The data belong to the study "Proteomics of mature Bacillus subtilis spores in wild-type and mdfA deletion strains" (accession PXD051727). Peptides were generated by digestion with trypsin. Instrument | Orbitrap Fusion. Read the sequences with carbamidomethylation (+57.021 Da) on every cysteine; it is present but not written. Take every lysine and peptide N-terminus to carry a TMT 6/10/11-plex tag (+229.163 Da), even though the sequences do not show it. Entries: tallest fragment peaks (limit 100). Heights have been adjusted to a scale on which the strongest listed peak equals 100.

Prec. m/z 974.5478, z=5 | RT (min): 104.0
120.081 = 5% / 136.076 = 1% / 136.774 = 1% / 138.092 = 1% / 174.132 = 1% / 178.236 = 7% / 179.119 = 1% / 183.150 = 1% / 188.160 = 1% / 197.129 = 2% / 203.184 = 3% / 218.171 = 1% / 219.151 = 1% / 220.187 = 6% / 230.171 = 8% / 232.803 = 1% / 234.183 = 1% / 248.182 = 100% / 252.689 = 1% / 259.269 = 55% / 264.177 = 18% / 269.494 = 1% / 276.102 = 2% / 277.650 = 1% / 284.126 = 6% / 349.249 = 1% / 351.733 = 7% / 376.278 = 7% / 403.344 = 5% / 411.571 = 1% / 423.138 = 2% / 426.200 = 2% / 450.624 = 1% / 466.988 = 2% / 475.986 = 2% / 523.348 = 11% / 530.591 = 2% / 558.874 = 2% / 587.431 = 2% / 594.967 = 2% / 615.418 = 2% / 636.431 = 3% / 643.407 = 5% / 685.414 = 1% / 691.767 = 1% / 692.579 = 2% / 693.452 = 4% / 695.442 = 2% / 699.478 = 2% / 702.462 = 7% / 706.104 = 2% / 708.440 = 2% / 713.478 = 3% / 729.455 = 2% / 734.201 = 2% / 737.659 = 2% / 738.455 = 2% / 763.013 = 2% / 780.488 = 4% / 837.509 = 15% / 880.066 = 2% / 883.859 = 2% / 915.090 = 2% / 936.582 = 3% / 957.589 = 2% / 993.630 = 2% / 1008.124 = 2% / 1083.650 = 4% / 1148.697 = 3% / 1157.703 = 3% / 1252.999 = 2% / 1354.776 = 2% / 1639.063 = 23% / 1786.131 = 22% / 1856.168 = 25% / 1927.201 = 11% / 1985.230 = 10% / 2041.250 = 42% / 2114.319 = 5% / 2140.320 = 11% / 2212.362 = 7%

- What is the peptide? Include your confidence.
  KDGKLPVVNFAAGGVATPADAALM[+15.9949]M[+15.9949]QLGADGVFVGSGIFK (confidence 0.90)

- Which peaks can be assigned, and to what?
  Imm-F	120.081
tag ion	230.171
int(PAD)	284.126
b2++	351.733
y1	376.278
int(M[+15.9949]M[+15.9949]Q)	423.138
int(PADAA)	426.200
b7+++	475.986
y2	523.348
b4++	558.874
b1	587.431
b5++	615.418
y3	636.431
b12+++	643.407
y4	693.452
b2	702.462
b7++	713.478
b8++	763.013
y5	780.488
y6	837.509
y7	936.582
y8	1083.650
b17-NH3++	1148.697
y11	1354.776
b9	1639.063
b10	1786.131
b13	1985.230
b16	2212.362

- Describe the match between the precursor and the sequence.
  We calculate m/z 974.5431, so the error is +4.8 ppm.

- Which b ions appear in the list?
  b1, b2, b4, b5, b7, b8, b9, b10, b12, b13 and b16.

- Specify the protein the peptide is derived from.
  Pyridoxal 5'-phosphate synthase subunit PdxS (pdxS, P37527), residues 201 to 240.

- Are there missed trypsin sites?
  Yes; the enzyme missed 2, after K1 and K4.